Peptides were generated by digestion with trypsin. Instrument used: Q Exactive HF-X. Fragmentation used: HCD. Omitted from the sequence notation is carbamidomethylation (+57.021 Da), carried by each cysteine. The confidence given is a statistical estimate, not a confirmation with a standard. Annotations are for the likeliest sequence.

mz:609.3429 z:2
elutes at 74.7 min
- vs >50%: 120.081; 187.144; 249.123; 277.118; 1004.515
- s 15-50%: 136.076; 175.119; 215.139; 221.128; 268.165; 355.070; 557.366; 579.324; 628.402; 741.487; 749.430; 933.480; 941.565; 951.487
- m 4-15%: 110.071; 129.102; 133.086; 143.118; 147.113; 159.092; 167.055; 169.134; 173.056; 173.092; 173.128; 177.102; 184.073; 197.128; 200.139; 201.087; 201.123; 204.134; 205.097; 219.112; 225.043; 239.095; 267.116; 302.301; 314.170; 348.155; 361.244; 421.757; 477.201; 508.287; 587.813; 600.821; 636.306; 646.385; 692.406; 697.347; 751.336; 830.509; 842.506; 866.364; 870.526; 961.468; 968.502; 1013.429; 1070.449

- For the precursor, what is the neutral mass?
  1216.671 Da = 2 × (m/z − 1.00728).

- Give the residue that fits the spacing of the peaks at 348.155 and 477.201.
  The difference is 129.046, which corresponds to glutamate (E), residue mass 129.043.

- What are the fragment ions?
  147.113 [y1 +K] | 361.244 [y3 +TL] | 557.366 [y5 +PV] | 628.402 [y6 +A] | 741.487 [y7 +I] | 870.526 [y8 +E] | 941.565 [y9 +A] | 277.118 [b2 +FE] | 348.155 [b3 +A] | 477.201 [b4 +E] | 129.102 [y1-H2O] | 249.123 [a2] | 268.165 [int APV] | 314.170 [int AEI] | 120.081 [immonium F]

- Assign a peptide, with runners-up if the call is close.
  FEAEIAPVTLK
Match probability: 99%
Probably mixed in: FGFDDNAEFR (2+, m/z 609.26): 175.119 [y1] | 205.097 [b2] | 636.306 [y5] | 751.336 [y6] | 866.364 [y7] | 1013.429 [y8] | 1070.449 [y9]